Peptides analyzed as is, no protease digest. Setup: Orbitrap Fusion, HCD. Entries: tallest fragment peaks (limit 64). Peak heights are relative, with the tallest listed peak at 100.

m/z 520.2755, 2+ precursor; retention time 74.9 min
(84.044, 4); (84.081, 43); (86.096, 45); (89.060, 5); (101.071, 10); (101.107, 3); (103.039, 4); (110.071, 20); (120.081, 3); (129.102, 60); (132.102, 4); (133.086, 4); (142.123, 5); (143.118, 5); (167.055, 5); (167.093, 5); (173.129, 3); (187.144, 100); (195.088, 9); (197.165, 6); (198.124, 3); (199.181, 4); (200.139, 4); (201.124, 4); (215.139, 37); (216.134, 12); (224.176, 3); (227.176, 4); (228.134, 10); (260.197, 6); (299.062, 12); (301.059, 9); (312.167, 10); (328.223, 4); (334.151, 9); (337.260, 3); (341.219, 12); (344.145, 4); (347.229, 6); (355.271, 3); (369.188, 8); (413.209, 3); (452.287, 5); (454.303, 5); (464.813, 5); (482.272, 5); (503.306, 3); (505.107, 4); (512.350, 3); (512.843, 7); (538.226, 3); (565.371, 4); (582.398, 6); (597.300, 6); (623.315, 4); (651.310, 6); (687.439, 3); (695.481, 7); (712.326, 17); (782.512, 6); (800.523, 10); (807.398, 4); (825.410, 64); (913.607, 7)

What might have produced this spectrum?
{"TILDDIGHGV": "secure, 99%"}

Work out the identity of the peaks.
312.167	y3+
369.188	y4+
482.272	y5+
597.300	y6+
712.326	y7+
825.410	y8+
413.209	y8++
215.139	b2+
328.223	b3+
807.398	y8-H2O+
187.144	a2+
167.093	int GH-CO
195.088	int GH
199.181	int IL-CO
227.176	int IL
344.145	int LDD
86.096	immonium L/I
110.071	immonium H

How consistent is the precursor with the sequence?
The m/z should be 520.2746 in theory, so the error is +1.8 ppm.

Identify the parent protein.
Abl interactor 2 (ABI2, Q9NYB9), residues 144 to 153.

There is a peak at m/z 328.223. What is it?
m/z 328.223 represents b3+, namely the first 3 residues (TIL), charge 1+.

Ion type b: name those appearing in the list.
b2 and b3.